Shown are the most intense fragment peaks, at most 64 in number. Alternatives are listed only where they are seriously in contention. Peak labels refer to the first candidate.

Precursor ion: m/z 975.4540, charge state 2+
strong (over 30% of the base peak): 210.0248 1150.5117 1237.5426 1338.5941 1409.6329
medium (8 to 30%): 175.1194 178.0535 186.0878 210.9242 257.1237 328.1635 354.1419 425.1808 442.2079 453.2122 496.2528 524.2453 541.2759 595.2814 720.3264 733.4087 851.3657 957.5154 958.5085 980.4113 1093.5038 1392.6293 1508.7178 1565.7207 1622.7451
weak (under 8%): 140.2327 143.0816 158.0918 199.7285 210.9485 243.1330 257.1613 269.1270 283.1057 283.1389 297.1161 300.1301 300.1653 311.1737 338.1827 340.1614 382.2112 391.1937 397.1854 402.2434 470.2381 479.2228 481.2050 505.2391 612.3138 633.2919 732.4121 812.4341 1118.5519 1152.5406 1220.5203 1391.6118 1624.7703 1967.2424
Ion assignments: 175.1194 [y1+ +R], 391.1937 [y3+ +SE], 505.2391 [y4+ +N], 633.2919 [y5+ +Q], 720.3264 [y6+ +S], 851.3657 [y7+ +M], 980.4113 [y8+ +E], 1093.5038 [y9+ +L], 1150.5117 [y10+ +G], 1237.5426 [y11+ +S], 1338.5941 [y12+ +T], 1409.6329 [y13+ +A], 1508.7178 [y14+ +V], 1565.7207 [y15+ +G], 1622.7451 [y16+ +G], 143.0816 [b2+ +AA], 257.1237 [b3+ +N], 328.1635 [b4+ +A], 442.2079 [b6+ +GG], 541.2759 [b7+ +V], 612.3138 [b8+ +A], 158.0918 [y1-NH3+], 1220.5203 [y11-NH3+], 1391.6118 [y13-H2O+], 1392.6293 [y13-NH3+], 425.1808 [b6-NH3+], 524.2453 [b7-NH3+], 595.2814 [b8-NH3+], 300.1653 [a4+], 186.0878 [int. AN], 243.1330 [int. LE], 300.1301 [int. NAGG]
Possible identities:
1. AANAGGVATSGLEMSQNSER (prob. 99%)
Calculated mass: 1948.8909 Da | Error: +1.3 ppm | Explained intensity: 71% | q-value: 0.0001 | Residues the ladder does not order: S18-E19

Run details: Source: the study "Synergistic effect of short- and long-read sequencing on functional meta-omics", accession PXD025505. Sample conditions: organism: human gut metagenome; material: feces; clinical group: healthy; extract: protein fraction from sequential DNA/RNA/protein extraction, in-gel tryptic digest. The digestion used trypsin. The experiment used Q Exactive HF as its mass spectrometer.